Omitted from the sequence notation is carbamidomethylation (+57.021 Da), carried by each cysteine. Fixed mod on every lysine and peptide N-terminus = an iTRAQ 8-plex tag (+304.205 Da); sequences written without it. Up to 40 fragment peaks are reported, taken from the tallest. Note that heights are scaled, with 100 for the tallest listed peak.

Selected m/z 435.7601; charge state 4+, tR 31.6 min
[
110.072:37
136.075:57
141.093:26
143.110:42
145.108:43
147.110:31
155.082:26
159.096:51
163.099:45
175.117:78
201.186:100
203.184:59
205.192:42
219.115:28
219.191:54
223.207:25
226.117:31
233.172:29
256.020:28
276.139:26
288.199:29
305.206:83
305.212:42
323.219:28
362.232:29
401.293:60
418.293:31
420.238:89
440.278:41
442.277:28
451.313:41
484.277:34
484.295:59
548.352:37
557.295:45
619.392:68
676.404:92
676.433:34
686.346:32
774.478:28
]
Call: DKDPGAFLIR
Chance of being right: 99%
Monoisotopic mass: 1739.0191 Da
Precursor error: -4.5 ppm
Share of listed intensity explained: 33%
Cleavages seen: 8 of 9
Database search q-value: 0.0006
Protein's organism: Felis catus
Measured neutral mass: 1739.011 Da
Order taken from the database: K2-D3
Annotated peaks:
- 175.117: y1
- 226.117: internal-PGA
- 288.199: y2
- 305.212: intact tag
- 401.293: y3
- 420.238: b1
- 484.295: b3^2
- 548.352: y4
- 619.392: y5
- 676.404: y6

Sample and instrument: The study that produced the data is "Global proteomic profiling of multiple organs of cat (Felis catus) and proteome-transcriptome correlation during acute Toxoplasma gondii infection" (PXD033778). The sample analysed here came from Felis catus. Conditions of this sample: time: 7 days post-infection. Digestion was done with trypsin. Tandem mass spectra were obtained on TripleTOF 5600.